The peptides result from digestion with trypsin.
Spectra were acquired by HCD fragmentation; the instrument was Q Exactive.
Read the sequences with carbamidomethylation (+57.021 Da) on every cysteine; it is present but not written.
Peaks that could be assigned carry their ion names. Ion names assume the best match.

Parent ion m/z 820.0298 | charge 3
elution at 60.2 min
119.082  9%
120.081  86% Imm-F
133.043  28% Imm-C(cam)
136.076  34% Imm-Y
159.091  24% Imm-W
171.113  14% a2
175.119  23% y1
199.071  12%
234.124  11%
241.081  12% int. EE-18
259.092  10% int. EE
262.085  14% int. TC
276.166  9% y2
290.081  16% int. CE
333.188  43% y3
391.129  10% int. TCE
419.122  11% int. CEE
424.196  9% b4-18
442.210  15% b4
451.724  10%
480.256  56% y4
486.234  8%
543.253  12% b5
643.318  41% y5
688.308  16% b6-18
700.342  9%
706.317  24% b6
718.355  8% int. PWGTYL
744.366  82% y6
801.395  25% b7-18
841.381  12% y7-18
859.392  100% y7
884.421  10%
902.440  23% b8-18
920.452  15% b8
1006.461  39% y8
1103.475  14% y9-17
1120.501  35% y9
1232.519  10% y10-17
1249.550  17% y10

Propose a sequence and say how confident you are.
1) TPWGTYLTCEENFDTYFGTR - 0.99

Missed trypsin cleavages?
None present.